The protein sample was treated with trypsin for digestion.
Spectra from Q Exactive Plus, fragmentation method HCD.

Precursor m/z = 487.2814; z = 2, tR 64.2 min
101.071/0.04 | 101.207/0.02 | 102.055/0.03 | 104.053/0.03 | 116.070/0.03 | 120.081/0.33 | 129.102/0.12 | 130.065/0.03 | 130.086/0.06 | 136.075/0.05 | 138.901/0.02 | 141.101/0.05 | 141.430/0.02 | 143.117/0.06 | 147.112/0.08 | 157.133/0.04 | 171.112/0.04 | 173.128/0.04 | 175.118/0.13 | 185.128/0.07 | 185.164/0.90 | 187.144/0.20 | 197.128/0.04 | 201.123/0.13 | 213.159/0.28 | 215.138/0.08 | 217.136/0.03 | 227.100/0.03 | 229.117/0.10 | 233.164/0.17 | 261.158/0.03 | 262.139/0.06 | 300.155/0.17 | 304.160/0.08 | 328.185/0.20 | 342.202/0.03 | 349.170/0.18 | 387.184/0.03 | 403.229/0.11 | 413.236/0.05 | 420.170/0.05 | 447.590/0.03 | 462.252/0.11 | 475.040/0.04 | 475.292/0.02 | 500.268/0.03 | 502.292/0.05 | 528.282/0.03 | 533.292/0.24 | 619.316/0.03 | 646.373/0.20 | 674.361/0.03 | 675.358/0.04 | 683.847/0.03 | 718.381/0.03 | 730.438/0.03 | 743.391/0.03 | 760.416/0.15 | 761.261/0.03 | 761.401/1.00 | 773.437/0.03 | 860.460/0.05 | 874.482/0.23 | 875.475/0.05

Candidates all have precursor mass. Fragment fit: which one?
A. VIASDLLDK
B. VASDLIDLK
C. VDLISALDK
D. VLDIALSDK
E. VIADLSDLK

D.

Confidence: 0.99
Fragment matches: y(1) +K = 147.112, y(2) +D = 262.139, y(3) +S = 349.170, y(4) +L = 462.252, y(5) +A = 533.292, y(6) +I = 646.373, y(7) +D = 761.401, y(8) +L = 874.482, b(2) +VL = 213.159, b(3) +D = 328.185, y(1)-H2O = 129.102, y(1)-NH3 = 130.086, y(7)-H2O = 743.391, a(2) = 185.164, internal IA-CO = 157.133, internal LS-CO = 173.128, internal IA = 185.128, internal LS = 201.123, internal LD = 229.117, internal DIA = 300.155, internal LDI = 342.202, internal ALSD = 387.184, internal LDIA = 413.236